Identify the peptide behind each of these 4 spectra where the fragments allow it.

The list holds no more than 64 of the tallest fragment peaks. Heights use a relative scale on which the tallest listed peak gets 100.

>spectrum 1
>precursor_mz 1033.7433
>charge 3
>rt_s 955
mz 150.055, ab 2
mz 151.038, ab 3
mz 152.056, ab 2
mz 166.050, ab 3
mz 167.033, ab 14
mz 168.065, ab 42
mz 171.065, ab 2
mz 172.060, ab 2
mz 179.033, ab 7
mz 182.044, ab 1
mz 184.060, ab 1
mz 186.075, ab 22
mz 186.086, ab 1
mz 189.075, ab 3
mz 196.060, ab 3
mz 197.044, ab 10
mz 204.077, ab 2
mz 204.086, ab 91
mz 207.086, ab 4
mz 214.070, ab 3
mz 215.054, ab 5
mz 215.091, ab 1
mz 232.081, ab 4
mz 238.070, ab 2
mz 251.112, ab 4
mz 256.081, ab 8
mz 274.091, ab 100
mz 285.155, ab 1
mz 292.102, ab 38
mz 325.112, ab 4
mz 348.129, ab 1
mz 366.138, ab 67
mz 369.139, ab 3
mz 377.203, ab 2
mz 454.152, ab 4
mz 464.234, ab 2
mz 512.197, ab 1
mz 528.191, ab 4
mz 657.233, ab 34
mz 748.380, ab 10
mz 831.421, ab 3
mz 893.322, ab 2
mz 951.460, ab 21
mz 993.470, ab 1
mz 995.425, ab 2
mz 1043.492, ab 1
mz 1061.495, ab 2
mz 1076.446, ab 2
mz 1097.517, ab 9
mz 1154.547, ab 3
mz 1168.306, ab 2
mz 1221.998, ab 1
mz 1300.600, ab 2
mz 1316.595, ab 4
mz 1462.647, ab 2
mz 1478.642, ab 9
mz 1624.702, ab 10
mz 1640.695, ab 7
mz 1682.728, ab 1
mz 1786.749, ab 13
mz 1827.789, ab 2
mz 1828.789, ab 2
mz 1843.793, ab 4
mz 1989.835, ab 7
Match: unknown

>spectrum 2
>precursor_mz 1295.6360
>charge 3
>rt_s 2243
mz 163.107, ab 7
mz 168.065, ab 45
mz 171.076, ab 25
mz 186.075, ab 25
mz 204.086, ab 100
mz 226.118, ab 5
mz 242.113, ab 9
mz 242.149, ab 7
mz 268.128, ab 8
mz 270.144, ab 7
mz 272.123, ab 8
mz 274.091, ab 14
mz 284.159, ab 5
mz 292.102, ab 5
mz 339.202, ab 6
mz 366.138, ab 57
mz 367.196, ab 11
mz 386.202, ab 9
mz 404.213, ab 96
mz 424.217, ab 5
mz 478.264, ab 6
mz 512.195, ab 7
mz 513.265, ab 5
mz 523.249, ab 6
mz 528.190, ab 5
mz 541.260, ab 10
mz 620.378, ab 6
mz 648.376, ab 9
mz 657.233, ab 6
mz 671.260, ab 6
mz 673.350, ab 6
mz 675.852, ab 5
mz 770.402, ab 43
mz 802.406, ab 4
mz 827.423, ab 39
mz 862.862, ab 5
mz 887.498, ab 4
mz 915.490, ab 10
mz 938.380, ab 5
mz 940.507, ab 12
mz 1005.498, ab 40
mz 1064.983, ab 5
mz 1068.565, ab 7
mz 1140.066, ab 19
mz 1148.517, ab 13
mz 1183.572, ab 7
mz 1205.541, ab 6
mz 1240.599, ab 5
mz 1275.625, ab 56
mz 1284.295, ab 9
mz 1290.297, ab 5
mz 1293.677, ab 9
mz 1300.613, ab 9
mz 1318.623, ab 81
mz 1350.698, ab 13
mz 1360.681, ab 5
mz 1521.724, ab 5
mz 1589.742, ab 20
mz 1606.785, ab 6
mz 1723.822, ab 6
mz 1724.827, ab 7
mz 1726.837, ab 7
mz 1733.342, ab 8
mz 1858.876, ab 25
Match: unidentified

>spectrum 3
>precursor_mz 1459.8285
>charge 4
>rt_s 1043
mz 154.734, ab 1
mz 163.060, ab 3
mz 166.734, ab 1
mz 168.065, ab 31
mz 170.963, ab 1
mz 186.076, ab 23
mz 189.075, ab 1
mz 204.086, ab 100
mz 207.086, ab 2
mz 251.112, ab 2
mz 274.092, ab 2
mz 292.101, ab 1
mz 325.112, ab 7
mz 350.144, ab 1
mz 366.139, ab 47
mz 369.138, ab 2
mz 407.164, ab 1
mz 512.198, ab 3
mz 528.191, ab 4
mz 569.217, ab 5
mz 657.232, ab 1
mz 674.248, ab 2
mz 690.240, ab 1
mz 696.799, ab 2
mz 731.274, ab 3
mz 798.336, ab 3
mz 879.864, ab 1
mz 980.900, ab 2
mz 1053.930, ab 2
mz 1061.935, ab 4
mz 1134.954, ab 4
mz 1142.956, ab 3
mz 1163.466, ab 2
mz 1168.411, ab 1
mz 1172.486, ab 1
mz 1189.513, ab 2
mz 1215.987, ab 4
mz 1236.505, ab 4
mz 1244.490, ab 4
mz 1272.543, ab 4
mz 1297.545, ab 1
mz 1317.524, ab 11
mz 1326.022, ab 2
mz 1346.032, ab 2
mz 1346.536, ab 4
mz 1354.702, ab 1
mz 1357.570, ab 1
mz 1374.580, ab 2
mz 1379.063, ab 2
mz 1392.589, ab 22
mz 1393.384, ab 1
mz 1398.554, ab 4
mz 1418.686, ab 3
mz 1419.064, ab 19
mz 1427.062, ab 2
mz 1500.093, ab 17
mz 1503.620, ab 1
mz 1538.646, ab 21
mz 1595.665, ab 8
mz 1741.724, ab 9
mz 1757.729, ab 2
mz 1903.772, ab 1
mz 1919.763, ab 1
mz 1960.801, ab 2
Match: no peptide assigned

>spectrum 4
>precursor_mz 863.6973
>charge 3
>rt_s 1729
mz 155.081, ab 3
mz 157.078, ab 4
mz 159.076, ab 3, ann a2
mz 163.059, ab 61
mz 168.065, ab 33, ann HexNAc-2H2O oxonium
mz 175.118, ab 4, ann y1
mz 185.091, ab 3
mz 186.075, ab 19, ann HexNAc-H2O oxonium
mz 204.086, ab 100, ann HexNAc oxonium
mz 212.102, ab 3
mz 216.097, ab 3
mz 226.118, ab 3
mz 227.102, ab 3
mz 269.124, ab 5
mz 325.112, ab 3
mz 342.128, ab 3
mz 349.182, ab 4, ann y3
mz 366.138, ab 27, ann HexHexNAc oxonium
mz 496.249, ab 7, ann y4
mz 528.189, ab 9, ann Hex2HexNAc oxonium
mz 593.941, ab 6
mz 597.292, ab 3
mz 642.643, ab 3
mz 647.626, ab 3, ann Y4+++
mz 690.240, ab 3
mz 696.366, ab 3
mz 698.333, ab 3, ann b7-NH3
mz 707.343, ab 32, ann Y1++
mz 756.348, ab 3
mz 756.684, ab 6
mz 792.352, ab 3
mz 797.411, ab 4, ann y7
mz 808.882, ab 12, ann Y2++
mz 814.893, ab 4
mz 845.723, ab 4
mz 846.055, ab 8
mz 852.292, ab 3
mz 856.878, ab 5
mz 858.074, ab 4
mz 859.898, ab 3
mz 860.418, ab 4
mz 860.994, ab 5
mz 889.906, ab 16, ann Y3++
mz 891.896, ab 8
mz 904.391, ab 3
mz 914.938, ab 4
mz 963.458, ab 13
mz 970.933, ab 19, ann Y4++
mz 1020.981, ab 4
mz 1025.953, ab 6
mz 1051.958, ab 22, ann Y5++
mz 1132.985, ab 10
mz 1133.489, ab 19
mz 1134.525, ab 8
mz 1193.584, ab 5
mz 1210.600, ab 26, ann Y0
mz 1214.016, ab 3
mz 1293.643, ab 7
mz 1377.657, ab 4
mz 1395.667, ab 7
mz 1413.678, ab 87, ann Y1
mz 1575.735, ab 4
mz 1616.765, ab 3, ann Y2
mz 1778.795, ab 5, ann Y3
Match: GELNSTLFSSR, glycosylated (about 1378 Da of glycan, composition uncertain) (confidence 0.90)

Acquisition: Enzyme: trypsin. The data were collected using HCD fragmentation.